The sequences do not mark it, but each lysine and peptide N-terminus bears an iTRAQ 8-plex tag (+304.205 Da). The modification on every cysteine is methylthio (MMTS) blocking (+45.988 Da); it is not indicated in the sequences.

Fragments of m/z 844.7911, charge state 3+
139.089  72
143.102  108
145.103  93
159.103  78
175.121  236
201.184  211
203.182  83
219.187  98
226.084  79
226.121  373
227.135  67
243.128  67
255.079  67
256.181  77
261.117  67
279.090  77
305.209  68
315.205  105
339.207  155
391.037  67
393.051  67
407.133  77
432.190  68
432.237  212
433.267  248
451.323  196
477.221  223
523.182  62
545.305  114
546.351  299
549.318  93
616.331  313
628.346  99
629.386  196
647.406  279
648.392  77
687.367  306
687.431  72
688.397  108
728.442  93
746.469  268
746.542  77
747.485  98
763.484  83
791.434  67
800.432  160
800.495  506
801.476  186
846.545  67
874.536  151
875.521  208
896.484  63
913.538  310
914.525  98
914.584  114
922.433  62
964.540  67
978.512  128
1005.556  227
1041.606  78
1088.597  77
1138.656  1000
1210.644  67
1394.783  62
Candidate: QLTVQMM(ox)QNPQILAALQER
Estimated probability: 90%
Other possibilities: QLTVQM(ox)MQNPQILAALQER 10%
Mods: oxidation on M7
Chemical formula: C101[13C]7H186N31[15N]O33S2
Precursor error: +0.3 ppm
Share of listed intensity explained: 42%
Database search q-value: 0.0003
Protein match: Nucleosome assembly protein 1-like 1 (NAP1L1, P55209)
Location: 37-55
Species: Homo sapiens
Precursor neutral mass: 2531.351 Da
Peak annotations for the first candidate:
175.12  y1
433.27  b1
545.31  y4
546.35  b2
616.33  y5
629.39  b3-H2O
647.41  b3
687.37  y6
746.47  b4
874.54  b5
913.54  y8
1005.56  b6
1041.61  y9
1088.60  b7-CH4SO
1138.66  y10

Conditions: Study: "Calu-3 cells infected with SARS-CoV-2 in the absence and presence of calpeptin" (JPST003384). The sample under study is from Homo sapiens. Recorded for this sample: strain: Calu-3; material: cells. Enzymatic digestion was performed using trypsin. Data acquired on TripleTOF 5600.